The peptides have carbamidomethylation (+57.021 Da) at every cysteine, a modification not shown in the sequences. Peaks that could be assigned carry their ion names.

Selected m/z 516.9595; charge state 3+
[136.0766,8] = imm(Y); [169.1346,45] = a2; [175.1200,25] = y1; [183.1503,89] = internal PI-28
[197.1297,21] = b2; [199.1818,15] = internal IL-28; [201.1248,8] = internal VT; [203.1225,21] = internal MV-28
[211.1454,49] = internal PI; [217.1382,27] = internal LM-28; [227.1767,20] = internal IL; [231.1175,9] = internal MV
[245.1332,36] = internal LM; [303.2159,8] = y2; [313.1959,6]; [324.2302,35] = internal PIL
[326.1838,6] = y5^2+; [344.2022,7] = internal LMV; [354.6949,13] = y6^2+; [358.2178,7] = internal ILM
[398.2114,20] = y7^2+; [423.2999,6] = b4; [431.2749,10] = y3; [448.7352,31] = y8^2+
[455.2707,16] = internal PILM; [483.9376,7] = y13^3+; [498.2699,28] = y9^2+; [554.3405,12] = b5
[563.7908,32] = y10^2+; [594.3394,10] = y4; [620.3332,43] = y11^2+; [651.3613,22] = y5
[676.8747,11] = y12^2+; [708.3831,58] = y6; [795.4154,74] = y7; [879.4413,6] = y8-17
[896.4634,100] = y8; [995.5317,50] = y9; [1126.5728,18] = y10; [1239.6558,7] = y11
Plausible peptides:
- VPILMVTSGGYQKR, 99%
Modifications: none
Theoretical neutral mass: 1547.8494 Da
Mass error: +4.7 ppm
Source protein: Histone deacetylase 11 (HDAC11, Q96DB2)
Location: 294-307
Organism: Homo sapiens
Precursor neutral mass: 1547.857 Da
Order not fixed by the main ion series: none

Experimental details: The origin of the sample is Homo sapiens. enzyme=trypsin. Method used for fragmentation: HCD.